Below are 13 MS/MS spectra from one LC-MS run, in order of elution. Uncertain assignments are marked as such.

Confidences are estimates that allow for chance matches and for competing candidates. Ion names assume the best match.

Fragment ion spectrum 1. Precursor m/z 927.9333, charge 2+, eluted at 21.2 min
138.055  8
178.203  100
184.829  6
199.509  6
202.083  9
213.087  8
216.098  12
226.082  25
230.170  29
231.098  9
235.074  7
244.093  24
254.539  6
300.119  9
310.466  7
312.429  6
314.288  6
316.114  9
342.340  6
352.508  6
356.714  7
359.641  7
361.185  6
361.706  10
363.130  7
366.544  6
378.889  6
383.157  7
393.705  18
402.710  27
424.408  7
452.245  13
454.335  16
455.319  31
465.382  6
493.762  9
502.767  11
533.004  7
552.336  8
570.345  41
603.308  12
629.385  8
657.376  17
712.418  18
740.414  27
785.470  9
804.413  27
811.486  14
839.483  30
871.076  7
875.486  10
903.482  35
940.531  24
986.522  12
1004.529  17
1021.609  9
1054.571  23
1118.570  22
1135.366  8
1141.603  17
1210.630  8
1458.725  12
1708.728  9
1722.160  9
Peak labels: 570.345 -> b3, 903.482 -> b6, 455.319 -> b2, 839.483 -> b6-CH4SO, 230.170 -> whole tag, 740.414 -> b5-CH4SO, 804.413 -> b5, 940.531 -> b7-CH4SO, 1054.571 -> b8-CH4SO, 1118.570 -> b8, 657.376 -> b4, 1141.603 -> b9-CH4SO, 1004.529 -> b7, 986.522 -> b7-H2O, 1458.725 -> b12-CH4SO, 603.308 -> b9^2, 502.767 -> b7^2, 875.486 -> a6, 300.119 -> internal PDS, 493.762 -> b7-H2O^2, 316.114 -> y3-NH3, 552.336 -> b3-H2O, 629.385 -> a4
Candidate peptides:
#1 K[TMT6plex]PDSM[Oxidation]VTNSSTENEA	good, 85%
#2 anything else	speculative, 15%
Chemical formula: C71[13C]4H124N19[15N]O32S; Share of listed intensity explained: 47%; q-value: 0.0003

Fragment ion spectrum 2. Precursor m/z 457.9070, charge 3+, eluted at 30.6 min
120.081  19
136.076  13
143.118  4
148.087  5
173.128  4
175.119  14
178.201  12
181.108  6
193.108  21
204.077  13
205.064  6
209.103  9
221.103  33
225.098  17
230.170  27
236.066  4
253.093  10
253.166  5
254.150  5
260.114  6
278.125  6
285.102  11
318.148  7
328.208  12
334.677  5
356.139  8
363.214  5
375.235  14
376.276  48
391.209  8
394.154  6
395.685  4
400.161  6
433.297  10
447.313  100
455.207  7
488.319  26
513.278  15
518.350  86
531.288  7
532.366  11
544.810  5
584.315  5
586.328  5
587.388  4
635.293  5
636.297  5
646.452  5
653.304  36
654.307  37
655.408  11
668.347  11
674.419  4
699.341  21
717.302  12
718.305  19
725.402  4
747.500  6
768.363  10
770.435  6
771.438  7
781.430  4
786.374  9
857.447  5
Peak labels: 447.313 -> y2, 518.350 -> y3, 376.276 -> y1, 653.304 -> b6-CH4SO, 221.103 -> b2-CH4SO, 230.170 -> whole tag, 120.081 -> F immonium, 717.302 -> b6, 328.208 -> y4^2, 655.408 -> y4, 285.102 -> b2, 391.209 -> b4-CH4SO, 455.207 -> b4, 318.148 -> internal M[Oxidation]GL, 770.435 -> y5, 278.125 -> b3-CH4SO, 400.161 -> internal FDH
Candidate peptides:
#1 HM[Oxidation]GLFDHAAK[TMT6plex]	good, 95%
Chemical formula: C58[13C]4H95N16[15N]O16S; Share of listed intensity explained: 50%; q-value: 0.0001

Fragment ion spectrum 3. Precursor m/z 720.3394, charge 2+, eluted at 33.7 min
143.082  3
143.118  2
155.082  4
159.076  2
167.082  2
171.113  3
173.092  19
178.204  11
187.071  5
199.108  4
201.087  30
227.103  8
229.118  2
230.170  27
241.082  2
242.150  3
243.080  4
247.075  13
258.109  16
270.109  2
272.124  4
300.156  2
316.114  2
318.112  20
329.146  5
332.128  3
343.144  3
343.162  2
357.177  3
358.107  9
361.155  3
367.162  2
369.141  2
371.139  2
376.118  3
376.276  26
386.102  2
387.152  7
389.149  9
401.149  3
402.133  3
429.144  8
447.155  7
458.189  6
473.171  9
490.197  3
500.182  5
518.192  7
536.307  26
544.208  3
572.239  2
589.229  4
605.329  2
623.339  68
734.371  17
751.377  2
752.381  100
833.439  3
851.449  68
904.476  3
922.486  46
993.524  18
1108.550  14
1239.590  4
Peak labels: 752.381 -> y4, 851.449 -> y5, 623.339 -> y3, 922.486 -> y6, 201.087 -> b2, 230.170 -> whole tag, 536.307 -> y2, 376.276 -> y1, 318.112 -> internal MDA, 173.092 -> a2, 993.524 -> y7, 734.371 -> y4-H2O, 258.109 -> internal DAA, 1108.550 -> y8, 247.075 -> internal MD, 358.107 -> internal EMD-H2O, 389.149 -> internal MDAA, 429.144 -> b4-H2O, 447.155 -> b4, 518.192 -> b5, 187.071 -> internal DA, 500.182 -> b5-H2O, 1239.590 -> y9, 589.229 -> b6, 332.128 -> b3, 376.118 -> internal EMD, 490.197 -> a5, 143.082 -> internal AA, 357.177 -> internal DAAV, 171.113 -> internal AV, 833.439 -> y5-H2O, 242.150 -> internal AAV, 904.476 -> y6-H2O, 143.118 -> internal AV-CO, 229.118 -> internal VE, 605.329 -> y3-H2O, 159.076 -> internal DA-CO, 300.156 -> internal AVE
Candidate peptides:
#1 AEMDAAVESC[Carbamidomethyl]K[TMT6plex]	firm, 99%
Chemical formula: C55[13C]4H99N14[15N]O22S2; Share of listed intensity explained: 86%; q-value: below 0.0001

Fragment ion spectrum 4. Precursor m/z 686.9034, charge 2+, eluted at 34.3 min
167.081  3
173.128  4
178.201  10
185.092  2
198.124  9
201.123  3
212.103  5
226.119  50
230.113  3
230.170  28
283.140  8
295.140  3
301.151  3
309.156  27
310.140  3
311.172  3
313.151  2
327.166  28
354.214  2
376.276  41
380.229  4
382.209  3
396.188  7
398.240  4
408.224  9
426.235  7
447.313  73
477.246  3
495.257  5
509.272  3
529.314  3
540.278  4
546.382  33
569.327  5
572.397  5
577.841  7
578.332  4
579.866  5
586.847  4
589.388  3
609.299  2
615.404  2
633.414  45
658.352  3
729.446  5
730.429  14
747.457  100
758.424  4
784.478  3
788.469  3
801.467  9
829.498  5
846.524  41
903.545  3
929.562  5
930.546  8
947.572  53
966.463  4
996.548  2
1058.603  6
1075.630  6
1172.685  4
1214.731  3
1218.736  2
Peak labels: 747.457 -> y5, 447.313 -> y2, 947.572 -> y7, 226.119 -> internal PQ, 633.414 -> y4, 846.524 -> y6, 376.276 -> y1, 546.382 -> y3, 327.166 -> internal PQT, 230.170 -> whole tag, 309.156 -> internal PQT-H2O, 730.429 -> y5-NH3, 408.224 -> b4-H2O, 198.124 -> internal PQ-CO, 283.140 -> internal VNS-H2O, 930.546 -> y7-NH3, 577.841 -> y9-H2O^2, 426.235 -> b4, 1058.603 -> y8-NH3, 1075.630 -> y8, 212.103 -> internal QT-H2O, 929.562 -> y7-H2O, 829.498 -> y6-NH3, 729.446 -> y5-H2O, 173.128 -> a2, 586.847 -> y9^2, 578.332 -> y9-NH3^2, 398.240 -> a4, 1172.685 -> y9, 540.278 -> internal PQTVN, 230.113 -> internal QT, 201.123 -> b2, 295.140 -> internal SPQ-H2O, 301.151 -> internal VNS, 167.081 -> internal SP-H2O, 529.314 -> y8-H2O^2, 509.272 -> b5-H2O, 313.151 -> internal SPQ, 615.404 -> y4-H2O, 185.092 -> internal SP
Candidate peptides:
#1 LSPQTVNSVAK[TMT6plex]	firm, 99%
Chemical formula: C57[13C]4H106N15[15N]O19; Share of listed intensity explained: 87%; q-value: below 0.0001

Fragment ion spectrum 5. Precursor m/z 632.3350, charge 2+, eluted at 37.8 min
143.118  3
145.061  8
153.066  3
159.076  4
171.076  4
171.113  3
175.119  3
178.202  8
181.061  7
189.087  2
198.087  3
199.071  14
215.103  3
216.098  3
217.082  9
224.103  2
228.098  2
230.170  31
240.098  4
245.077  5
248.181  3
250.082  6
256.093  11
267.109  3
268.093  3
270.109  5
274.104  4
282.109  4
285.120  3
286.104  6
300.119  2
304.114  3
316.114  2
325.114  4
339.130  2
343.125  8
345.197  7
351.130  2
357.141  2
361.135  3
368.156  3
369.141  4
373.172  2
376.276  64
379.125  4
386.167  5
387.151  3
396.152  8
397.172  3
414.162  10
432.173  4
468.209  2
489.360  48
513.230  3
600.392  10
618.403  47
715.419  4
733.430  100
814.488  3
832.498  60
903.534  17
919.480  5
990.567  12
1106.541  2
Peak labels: 733.430 -> y4, 376.276 -> y1, 832.498 -> y5, 489.360 -> y2, 618.403 -> y3, 230.170 -> whole tag, 903.534 -> y6, 199.071 -> internal SE-H2O, 990.567 -> y7, 256.093 -> b3-H2O, 600.392 -> y3-H2O, 414.162 -> b5-H2O, 217.082 -> internal SE, 145.061 -> b2, 343.125 -> b4-H2O, 286.104 -> internal SES-H2O, 245.077 -> internal DE, 715.419 -> y4-H2O, 159.076 -> internal SA, 432.173 -> b5, 274.104 -> b3, 215.103 -> internal VD, 304.114 -> internal SES, 143.118 -> internal AV-CO, 361.135 -> b4, 814.488 -> y5-H2O, 171.113 -> internal AV, 513.230 -> b6-H2O, 373.172 -> internal SAVD, 189.087 -> internal SE-CO
Candidate peptides:
#1 GSESAVDELK[TMT6plex]	firm, 99%
Chemical formula: C50[13C]4H91N12[15N]O21; Share of listed intensity explained: 80%; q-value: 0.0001

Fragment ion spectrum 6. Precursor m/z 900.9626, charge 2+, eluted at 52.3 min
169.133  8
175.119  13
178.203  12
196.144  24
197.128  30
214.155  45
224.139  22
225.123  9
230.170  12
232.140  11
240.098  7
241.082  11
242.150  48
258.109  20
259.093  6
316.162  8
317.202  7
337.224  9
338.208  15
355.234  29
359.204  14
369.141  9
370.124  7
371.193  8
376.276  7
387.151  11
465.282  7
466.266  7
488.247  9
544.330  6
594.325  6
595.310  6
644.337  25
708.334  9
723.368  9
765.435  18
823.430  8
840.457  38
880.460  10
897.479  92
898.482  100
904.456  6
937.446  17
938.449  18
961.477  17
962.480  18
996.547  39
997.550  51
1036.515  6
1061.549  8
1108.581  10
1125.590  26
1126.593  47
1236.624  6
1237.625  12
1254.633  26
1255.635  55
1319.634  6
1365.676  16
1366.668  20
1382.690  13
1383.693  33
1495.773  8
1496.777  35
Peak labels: 898.482 -> y9-CH4SO+i, 897.479 -> y9-CH4SO, 242.150 -> b2, 214.155 -> a2, 996.547 -> y10-CH4SO, 840.457 -> y8-CH4SO, 355.234 -> b3, 1125.590 -> y11-CH4SO, 1254.633 -> y12-CH4SO, 644.337 -> y6-CH4SO, 224.139 -> b2-H2O, 962.480 -> y9+i, 961.477 -> y9, 338.208 -> b3-NH3, 359.204 -> y3-CH4SO, 1382.690 -> y13-CH4SO, 175.119 -> y1, 387.151 -> internal QEE, 708.334 -> y6, 723.368 -> b6-H2O, 225.123 -> b2-NH3, 488.247 -> y4-CH4SO, 337.224 -> b3-H2O, 369.141 -> internal QEE-H2O, 371.193 -> internal LQE, 1495.773 -> y14-CH4SO, 465.282 -> b4-H2O, 466.266 -> b4-NH3, 904.456 -> y8, 594.325 -> b5-H2O
Candidate peptides:
#1 QLLQEEVGPVGVETM[Oxidation]R	good, 90%
Chemical formula: C76H129N21O27S; Share of listed intensity explained: 55%; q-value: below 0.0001

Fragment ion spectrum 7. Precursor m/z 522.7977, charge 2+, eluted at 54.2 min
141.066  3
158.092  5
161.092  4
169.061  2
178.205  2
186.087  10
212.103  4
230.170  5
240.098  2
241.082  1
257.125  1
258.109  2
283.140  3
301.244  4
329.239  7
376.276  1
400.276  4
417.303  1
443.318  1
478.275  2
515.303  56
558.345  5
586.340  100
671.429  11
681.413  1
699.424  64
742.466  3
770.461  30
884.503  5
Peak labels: 586.340 -> b4, 699.424 -> b5, 515.303 -> b3, 770.461 -> b6, 671.429 -> a5, 186.087 -> internal AN, 329.239 -> b1, 230.170 -> whole tag, 158.092 -> internal AN-CO, 884.503 -> b7, 558.345 -> a4, 161.092 -> y2, 400.276 -> b2, 301.244 -> a1, 742.466 -> a6, 258.109 -> y3-NH3, 257.125 -> y3-H2O, 681.413 -> b5-H2O
Candidate peptides:
#1 [TMT6plex]-VADALANAA	firm, 99%
Chemical formula: C42[13C]4H78N11[15N]O15; Share of listed intensity explained: 94%; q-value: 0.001

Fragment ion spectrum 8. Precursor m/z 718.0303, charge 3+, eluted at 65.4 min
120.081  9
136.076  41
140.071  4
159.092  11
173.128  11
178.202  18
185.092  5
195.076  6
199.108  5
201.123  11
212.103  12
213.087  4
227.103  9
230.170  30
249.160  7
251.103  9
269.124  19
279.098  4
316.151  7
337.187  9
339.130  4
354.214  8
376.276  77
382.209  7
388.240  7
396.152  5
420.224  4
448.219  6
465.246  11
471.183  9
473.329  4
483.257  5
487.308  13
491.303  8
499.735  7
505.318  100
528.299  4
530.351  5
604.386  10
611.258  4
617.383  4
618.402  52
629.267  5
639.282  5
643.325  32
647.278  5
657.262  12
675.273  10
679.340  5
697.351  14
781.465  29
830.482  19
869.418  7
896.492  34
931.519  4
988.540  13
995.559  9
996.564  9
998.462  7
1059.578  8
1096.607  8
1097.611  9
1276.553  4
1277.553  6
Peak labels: 505.318 -> y2, 376.276 -> y1, 618.402 -> y3, 136.076 -> Y immonium, 896.492 -> y5, 230.170 -> whole tag, 781.465 -> y4, 269.124 -> internal PNG, 487.308 -> y2-H2O, 212.103 -> internal PN, 657.262 -> b7-H2O, 173.128 -> internal TV-CO, 159.092 -> W immonium, 201.123 -> internal TV, 675.273 -> b7, 471.183 -> b6-H2O, 996.564 -> y6+i, 1097.611 -> y7+i, 995.559 -> y6, 251.103 -> internal DY-CO, 1096.607 -> y7, 316.151 -> internal TVD, 382.209 -> internal PNGL, 483.257 -> internal PNGLT, 647.278 -> a7, 279.098 -> internal DY, 213.087 -> b2-H2O
Candidate peptides:
#1 ETGSGGWPNGLTVDYLEK[TMT6plex]	good, 90%
Chemical formula: C93[13C]4H147N22[15N]O32; Share of listed intensity explained: 65%; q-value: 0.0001

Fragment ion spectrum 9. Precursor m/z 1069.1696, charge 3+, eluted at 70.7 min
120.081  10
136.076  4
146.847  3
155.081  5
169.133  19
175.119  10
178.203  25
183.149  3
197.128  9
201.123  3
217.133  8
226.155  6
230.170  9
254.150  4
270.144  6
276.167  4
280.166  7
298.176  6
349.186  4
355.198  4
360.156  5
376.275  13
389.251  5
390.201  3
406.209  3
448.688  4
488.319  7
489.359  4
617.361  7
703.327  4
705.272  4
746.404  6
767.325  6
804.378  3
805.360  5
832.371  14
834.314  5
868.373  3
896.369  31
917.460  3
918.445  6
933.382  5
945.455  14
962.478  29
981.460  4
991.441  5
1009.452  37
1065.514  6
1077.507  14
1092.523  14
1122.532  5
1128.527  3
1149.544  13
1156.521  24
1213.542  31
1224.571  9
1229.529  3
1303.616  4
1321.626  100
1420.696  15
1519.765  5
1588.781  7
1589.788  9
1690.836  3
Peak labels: 1321.626 -> y11, 962.478 -> y8, 1420.696 -> y12, 945.455 -> y8-NH3, 1077.507 -> y9, 120.081 -> F immonium, 175.119 -> y1, 230.170 -> whole tag, 1224.571 -> y10, 280.166 -> internal PVT-H2O, 488.319 -> y4, 617.361 -> y5, 746.404 -> y6, 298.176 -> internal PVT, 389.251 -> y3, 360.156 -> internal PFD, 1519.765 -> y13, 276.167 -> y2, 254.150 -> internal GPV, 355.198 -> internal GPVT, 1303.616 -> y11-H2O, 705.272 -> internal PFDSEE, 390.201 -> b1, 1229.529 -> b8
Candidate peptides:
#1 [TMT6plex]-C[Carbamidomethyl]M[Dioxidation]TEEIFGPVTC[Carbamidomethyl]VVPFDSEEEVITR	good, 85%
#2 anything else	speculative, 15%
Chemical formula: C135[13C]4H218N31[15N]O48S3; Share of listed intensity explained: 44%; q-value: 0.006

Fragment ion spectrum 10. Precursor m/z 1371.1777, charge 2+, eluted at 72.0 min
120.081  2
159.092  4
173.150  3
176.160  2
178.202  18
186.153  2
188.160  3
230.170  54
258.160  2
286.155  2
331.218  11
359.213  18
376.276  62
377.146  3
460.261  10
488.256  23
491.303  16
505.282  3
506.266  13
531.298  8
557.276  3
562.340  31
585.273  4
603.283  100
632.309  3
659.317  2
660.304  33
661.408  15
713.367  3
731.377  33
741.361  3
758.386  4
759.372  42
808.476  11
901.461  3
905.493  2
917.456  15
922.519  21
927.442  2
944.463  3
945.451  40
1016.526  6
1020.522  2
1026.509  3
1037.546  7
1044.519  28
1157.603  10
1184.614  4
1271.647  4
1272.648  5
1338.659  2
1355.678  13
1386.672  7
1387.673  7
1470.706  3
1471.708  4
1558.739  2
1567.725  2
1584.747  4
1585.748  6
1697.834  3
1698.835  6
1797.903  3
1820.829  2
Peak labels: 603.283 -> b3, 376.276 -> y1, 230.170 -> whole tag, 759.372 -> b5, 945.451 -> b6, 660.304 -> b4, 731.377 -> a5, 562.340 -> y3, 1044.519 -> b7, 488.256 -> b2, 922.519 -> y6, 359.213 -> b1, 491.303 -> y2, 917.456 -> a6, 661.408 -> y4, 1355.678 -> y10, 808.476 -> y5, 331.218 -> a1, 1157.603 -> b8, 460.261 -> a2, 1387.673 -> b10+i, 1037.546 -> y7, 1386.672 -> b10, 1016.526 -> a7, 1585.748 -> y12+i, 1272.648 -> b9+i, 1471.708 -> y11+i, 1184.614 -> y8, 1271.647 -> b9, 159.092 -> W immonium, 585.273 -> b3-H2O, 1584.747 -> y12, 1470.706 -> y11, 377.146 -> internal NFD, 1026.509 -> b7-H2O, 741.361 -> b5-H2O, 632.309 -> a4, 1697.834 -> y13, 905.493 -> y6-NH3, 927.442 -> b6-H2O, 1567.725 -> y12-NH3, 286.155 -> internal VW, 1338.659 -> y10-NH3, 120.081 -> F immonium, 258.160 -> internal VW-CO, 1020.522 -> y7-NH3
Candidate peptides:
#1 [TMT6plex]-EEN[Deamidated]GVWVLNDGNFDNFVADK[TMT6plex]	firm, 99%
Chemical formula: C117[13C]8H183N27[15N]2O40; Share of listed intensity explained: 89%; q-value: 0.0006

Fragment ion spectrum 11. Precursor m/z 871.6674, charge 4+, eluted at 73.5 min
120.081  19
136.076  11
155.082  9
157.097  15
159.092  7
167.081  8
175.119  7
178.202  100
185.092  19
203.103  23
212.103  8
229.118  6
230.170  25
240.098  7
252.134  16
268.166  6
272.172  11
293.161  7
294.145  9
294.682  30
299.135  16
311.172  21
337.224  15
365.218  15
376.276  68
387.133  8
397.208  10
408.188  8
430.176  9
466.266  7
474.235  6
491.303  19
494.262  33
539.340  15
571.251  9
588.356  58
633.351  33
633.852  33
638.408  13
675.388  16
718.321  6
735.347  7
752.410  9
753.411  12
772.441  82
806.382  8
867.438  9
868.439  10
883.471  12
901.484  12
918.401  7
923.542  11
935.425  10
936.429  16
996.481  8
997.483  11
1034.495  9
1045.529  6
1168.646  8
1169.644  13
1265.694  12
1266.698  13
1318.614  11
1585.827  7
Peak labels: 772.441 -> y5, 376.276 -> y1, 588.356 -> y3, 633.852 -> y10^2+i, 494.262 -> internal PPGIE, 633.351 -> y10^2, 294.682 -> y3^2, 230.170 -> whole tag, 120.081 -> F immonium, 491.303 -> y2, 252.134 -> internal PPG, 675.388 -> y4, 299.135 -> internal PSN, 365.218 -> internal PPGI, 1266.698 -> y10+i, 1265.694 -> y10, 883.471 -> y6-H2O, 901.484 -> y6, 753.411 -> b4, 136.076 -> Y immonium, 397.208 -> internal PGIE, 430.176 -> internal PSNM, 1168.646 -> y9, 268.166 -> internal PGI
Candidate peptides:
#1 [TMT6plex]-VNYFAEVEQM[Oxidation]AFDPSNMPPGIEPSPDK[TMT6plex]	tentative, 45%
#2 [TMT6plex]-VNYFAEVEQMAFDPSNM[Oxidation]PPGIEPSPDK[TMT6plex]	tentative, 40%
#3 anything else	speculative, 15%
These differ only in where the modification sits.

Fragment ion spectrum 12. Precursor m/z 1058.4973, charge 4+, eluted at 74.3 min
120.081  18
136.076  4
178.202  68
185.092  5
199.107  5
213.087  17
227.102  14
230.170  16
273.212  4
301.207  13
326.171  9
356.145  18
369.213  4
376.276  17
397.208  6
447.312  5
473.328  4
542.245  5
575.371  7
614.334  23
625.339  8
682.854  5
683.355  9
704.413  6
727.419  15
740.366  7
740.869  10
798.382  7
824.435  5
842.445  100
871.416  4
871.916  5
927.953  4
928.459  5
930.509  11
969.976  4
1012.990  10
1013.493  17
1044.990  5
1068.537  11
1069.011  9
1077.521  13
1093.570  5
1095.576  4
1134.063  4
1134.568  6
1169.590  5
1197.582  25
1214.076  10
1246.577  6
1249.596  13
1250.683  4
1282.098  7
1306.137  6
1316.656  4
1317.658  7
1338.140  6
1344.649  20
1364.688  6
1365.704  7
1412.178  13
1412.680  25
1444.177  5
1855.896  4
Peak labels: 842.445 -> b6, 1412.680 -> y22-CH4SO^2+i, 1197.582 -> b9, 614.334 -> b4, 1344.649 -> b10, 120.081 -> F immonium, 356.145 -> internal PEE, 213.087 -> internal DP, 376.276 -> y1, 1013.493 -> y15-CH4SO^2+i, 230.170 -> whole tag, 727.419 -> b5, 227.102 -> internal PE, 1412.178 -> y22-CH4SO^2, 301.207 -> b1, 930.509 -> y6, 1068.537 -> b8, 1012.990 -> y15-CH4SO^2, 740.869 -> y10^2+i, 326.171 -> internal IDP, 625.339 -> y8^2, 575.371 -> y3, 1317.658 -> a10+i, 740.366 -> y10^2, 704.413 -> y4, 1306.137 -> y20-CH4SO^2, 1364.688 -> y9, 397.208 -> internal PDLA, 1338.140 -> y20^2, 824.435 -> b6-H2O, 928.459 -> y13^2+i, 1444.177 -> y22^2, 199.107 -> internal PE-CO, 871.916 -> y12^2+i, 1044.990 -> y15^2, 682.854 -> y9^2, 447.312 -> y2, 185.092 -> internal PS, 1093.570 -> y7, 542.245 -> internal PSEID, 1169.590 -> a9, 1316.656 -> a10, 136.076 -> Y immonium, 927.953 -> y13^2, 273.212 -> a1, 871.416 -> y12^2
Candidate peptides:
#1 [TMT6plex]-APSEIDPEEFPDLAC[Carbamidomethyl]LQ[Deamidated]SM[Oxidation]IFDDDRYPEEQAK[TMT6plex]	good, 90%
Chemical formula: C179[13C]8H282N40[15N]2O65S2; Share of listed intensity explained: 75%; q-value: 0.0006

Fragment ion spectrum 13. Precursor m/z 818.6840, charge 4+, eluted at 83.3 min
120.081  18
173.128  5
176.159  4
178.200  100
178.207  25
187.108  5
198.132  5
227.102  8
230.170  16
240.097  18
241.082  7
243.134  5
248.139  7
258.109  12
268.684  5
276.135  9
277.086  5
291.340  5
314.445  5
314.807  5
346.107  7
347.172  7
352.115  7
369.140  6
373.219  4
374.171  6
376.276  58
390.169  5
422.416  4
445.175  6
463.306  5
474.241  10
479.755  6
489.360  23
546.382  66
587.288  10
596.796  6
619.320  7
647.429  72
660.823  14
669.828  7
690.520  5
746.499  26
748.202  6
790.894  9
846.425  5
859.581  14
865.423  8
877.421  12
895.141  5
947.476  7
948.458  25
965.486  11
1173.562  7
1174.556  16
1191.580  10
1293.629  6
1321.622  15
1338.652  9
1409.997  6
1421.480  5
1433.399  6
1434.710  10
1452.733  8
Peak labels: 647.429 -> y4, 546.382 -> y3, 376.276 -> y1, 746.499 -> y5, 948.458 -> b9-NH3, 489.360 -> y2, 240.097 -> internal EQ-H2O, 120.081 -> F immonium, 230.170 -> whole tag, 1174.556 -> b11-NH3, 1321.622 -> b12-NH3, 660.823 -> b12-H2O^2, 859.581 -> y6, 258.109 -> internal EQ, 877.421 -> b8-NH3, 965.486 -> b9, 474.241 -> b9-H2O^2, 1191.580 -> b11, 1434.710 -> b13-NH3, 587.288 -> b11-H2O^2, 1338.652 -> b12, 790.894 -> b14^2, 276.135 -> b2, 227.102 -> internal PE, 1173.562 -> b11-H2O, 347.172 -> b3, 947.476 -> b9-H2O, 669.828 -> b12^2, 619.320 -> internal PIHAEA, 248.139 -> a2, 374.171 -> internal PEF, 187.108 -> internal SV, 390.169 -> internal IEM[Oxidation], 243.134 -> internal IE, 277.086 -> internal EM[Oxidation]
Candidate peptides:
#1 QFAPIHAEAPEFIEM[Oxidation]SVEQEILVTGIK[TMT6plex]	good, 90%
Chemical formula: C146[13C]4H236N33[15N]O45S; Share of listed intensity explained: 67%; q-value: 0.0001

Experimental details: Sample organism: Mus musculus. Proteins were subjected to digestion with trypsin. The instrument was Orbitrap Fusion Lumos, and the fragmentation method was HCD.